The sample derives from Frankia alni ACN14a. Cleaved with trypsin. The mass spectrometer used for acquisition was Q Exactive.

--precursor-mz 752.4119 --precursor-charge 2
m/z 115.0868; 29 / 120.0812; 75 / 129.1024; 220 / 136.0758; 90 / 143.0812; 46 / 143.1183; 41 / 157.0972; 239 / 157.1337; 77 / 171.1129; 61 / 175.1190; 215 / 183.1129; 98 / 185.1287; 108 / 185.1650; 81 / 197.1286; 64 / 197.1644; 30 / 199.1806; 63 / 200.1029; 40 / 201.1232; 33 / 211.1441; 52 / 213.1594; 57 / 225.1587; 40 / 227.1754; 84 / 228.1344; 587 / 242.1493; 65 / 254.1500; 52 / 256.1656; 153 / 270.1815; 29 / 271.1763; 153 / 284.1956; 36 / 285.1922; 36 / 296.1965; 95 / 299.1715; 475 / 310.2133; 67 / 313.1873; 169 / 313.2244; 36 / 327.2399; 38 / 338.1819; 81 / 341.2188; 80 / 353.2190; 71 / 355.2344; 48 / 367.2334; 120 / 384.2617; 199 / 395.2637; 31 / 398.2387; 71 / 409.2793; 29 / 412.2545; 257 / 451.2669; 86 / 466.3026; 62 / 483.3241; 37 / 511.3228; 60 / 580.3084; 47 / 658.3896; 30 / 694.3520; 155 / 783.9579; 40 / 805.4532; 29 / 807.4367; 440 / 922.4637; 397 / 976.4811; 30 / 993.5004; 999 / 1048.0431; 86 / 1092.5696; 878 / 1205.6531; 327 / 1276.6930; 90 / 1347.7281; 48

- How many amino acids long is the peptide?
  Its length is 14 residues.

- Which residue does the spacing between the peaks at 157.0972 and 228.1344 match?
  A difference of 71.0372 is observed; it matches alanine (A), residue mass 71.0371.

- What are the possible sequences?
  GVAALVADLNELYR
How sure: 99%

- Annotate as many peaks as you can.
  y8 993.5004
y9 1092.5696
b3 228.1344
b4 299.1715
y6 807.4367
y7 922.4637
y10 1205.6531
b5 412.2545
b2 157.0972
a2 129.1024
y1 175.1190
a5 384.2617
y5 694.3520
a4 271.1763
int AAL 256.1656
int AL 185.1287
y11 1276.6930
imm(Y) 136.0758
y3 451.2669
y2 338.1819
int LV-CO 185.1650
int AL-CO 157.1337
int VAA 242.1493
int VA 171.1129
b6 511.3228
int LV 213.1594
y12 1347.7281
int VAAL 355.2344
y4 580.3084
int AA 143.0812
int VA-CO 143.1183
int ALV 284.1956
y8-NH3 976.4811
int AA-CO 115.0868

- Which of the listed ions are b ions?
  b2, b3, b4, b5 and b6.

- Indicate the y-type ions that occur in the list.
  y1, y2, y3, y4, y5, y6, y7, y8, y9, y10, y11 and y12.

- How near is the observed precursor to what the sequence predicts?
  The theoretical m/z is 752.4119, which gives an error of 0.0 ppm.

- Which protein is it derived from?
  1,4-alpha-glucan branching enzyme GlgB (glgB, Q0RDE2), residues 677 to 690.